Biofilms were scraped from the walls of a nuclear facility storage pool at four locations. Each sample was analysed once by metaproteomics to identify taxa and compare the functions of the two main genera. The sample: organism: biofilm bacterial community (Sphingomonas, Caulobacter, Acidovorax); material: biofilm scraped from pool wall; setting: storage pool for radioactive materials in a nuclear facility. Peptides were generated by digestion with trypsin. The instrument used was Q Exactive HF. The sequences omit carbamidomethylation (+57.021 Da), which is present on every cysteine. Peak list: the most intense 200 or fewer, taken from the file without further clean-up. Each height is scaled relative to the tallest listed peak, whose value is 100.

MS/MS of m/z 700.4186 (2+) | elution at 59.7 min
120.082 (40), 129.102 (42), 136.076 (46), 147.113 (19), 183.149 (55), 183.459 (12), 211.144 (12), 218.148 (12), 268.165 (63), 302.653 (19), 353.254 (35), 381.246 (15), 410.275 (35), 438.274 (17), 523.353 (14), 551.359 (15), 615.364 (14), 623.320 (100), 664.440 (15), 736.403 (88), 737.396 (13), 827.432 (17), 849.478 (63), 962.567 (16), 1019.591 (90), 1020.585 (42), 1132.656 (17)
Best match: LGPLGLLLGGGYAAK - 99%
Formula: C66H110N16O17
Theoretical neutral mass: 1398.8235 Da
Intensity explained: 83%
Assigned peaks:
623.320: y7
1019.591: y11
736.403: y8
268.165: b3
849.478: y9
183.149: internal PL-CO
136.076: imm. Y
129.102: y1-H2O
410.275: a5
353.254: a4
147.113: y1
438.274: b5
1132.656: y12
962.567: y10
664.440: b7
551.359: b6
381.246: b4
615.364: y13^2+
218.148: y2
211.144: internal PL